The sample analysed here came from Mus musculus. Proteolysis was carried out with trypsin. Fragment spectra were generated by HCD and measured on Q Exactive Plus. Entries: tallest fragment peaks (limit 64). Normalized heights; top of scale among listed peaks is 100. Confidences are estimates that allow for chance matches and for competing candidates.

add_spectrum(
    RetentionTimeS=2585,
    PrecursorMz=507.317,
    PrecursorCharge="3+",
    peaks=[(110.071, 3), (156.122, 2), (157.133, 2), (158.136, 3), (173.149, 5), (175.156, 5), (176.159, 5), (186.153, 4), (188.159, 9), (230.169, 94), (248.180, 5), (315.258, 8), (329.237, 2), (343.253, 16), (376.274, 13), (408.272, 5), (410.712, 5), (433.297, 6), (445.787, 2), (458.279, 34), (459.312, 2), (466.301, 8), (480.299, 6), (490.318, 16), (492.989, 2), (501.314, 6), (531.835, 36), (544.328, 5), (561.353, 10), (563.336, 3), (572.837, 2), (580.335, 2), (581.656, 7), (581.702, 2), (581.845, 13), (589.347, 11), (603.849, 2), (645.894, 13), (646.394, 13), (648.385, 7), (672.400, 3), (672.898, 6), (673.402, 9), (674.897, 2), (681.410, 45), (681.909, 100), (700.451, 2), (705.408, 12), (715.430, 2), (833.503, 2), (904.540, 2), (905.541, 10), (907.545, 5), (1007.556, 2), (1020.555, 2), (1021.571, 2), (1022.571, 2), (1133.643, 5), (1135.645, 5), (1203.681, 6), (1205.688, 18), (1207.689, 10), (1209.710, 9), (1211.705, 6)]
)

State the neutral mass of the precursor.
Taking the proton mass 1.00728 off the m/z and then multiplying by 3 gives 1518.929 Da.

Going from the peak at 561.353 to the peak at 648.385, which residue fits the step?
They sit 87.032 apart, and that matches serine (S) (residue mass 87.032).

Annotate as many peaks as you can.
- 376.27: y1
- 433.30: y2
- 490.32: y3
- 561.35: y4
- 648.39: y5
- 705.41: y6
- 531.84: y7++
- 589.35: y8++
- 343.25: b1
- 458.28: b2
- 408.27: b3++
- 480.30: b5++
- 544.33: b7++
- 572.84: b8++
- 315.26: a1
- 501.31: prec-H2O+++
- 230.17: intact tag

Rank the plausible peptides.
[+229.1629]-LDK[+229.1629]GSAGGK[+229.1629] 99%

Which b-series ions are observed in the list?
b1, b2, b3, b5, b7 and b8.

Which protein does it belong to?
Treacle protein (Tcof1, O08784), residues 1230 to 1238.

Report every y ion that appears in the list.
y1, y2, y3, y4, y5, y6, y7 and y8.